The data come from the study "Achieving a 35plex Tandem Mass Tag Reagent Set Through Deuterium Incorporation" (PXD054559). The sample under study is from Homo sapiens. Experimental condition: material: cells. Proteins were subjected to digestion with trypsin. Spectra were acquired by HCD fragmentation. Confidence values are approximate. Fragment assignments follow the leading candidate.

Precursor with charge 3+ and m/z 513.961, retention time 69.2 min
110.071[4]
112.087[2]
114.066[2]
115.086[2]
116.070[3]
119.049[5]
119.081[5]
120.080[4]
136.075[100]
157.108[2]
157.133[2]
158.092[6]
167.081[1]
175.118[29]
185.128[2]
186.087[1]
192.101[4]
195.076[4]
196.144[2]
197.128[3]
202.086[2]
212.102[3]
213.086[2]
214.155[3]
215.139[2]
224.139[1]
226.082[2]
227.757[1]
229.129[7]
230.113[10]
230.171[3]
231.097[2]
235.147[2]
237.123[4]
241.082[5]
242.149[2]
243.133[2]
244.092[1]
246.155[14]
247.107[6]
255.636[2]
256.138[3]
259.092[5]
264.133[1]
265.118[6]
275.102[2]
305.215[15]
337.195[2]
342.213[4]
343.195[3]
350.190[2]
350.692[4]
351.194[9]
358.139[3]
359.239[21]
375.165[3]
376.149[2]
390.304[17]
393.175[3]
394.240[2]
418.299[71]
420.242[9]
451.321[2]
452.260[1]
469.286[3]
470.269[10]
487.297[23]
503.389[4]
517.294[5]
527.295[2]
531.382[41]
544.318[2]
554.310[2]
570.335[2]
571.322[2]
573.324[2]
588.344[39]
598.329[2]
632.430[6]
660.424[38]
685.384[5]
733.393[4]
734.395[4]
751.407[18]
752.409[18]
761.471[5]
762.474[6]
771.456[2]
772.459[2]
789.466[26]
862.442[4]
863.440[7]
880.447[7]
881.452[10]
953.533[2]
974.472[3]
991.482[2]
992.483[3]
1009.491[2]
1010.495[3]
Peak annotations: 175.118 = y1 +R, 246.155 = y2 +A, 359.239 = y3 +L, 487.297 = y4 +Q, 588.344 = y5 +T, 751.407 = y6 +Y, 880.447 = y7 +E, 1009.491 = y8 +E, 418.299 = b1 +(+304.21)-L, 531.382 = b2 +L, 660.424 = b3 +E, 789.466 = b4 +E, 157.108 = y1-H2O, 158.092 = y1-NH3, 229.129 = y2-NH3, 342.213 = y3-NH3, 469.286 = y4-H2O, 470.269 = y4-NH3, 570.335 = y5-H2O, 571.322 = y5-NH3, 733.393 = y6-H2O, 862.442 = y7-H2O, 991.482 = y8-H2O, 771.456 = b4-H2O, 390.304 = a1, 503.389 = a2, 632.430 = a3, 761.471 = a4, 157.133 = internal-LA-CO, 185.128 = internal-LA, 212.102 = internal-TQ-H2O, 214.155 = internal-QL-CO, 215.139 = internal-LE-CO, 230.113 = internal-TQ, 231.097 = internal-EE-CO, 237.123 = internal-YT-CO, 241.082 = internal-EE-H2O, 242.149 = internal-QL, 243.133 = internal-LE, 247.107 = internal-YT-H2O, 259.092 = internal-EE, 265.118 = internal-YT, 343.195 = internal-TQL, 375.165 = internal-YTQ-H2O, 393.175 = internal-YTQ, 112.087 = immonium R-NH3, 136.075 = immonium Y, 305.215 = cleaved tag
Suggested sequence: (+304.21)-LLEEYTQLAR [99%]
Modifications: a TMTpro tag on the N-terminus | Matched intensity: 77% | Backbone bonds with an ion: 9 of 9 | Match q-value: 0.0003 | Protein's organism: Homo sapiens | Measured neutral mass: 1538.861 Da | Order taken from the database: none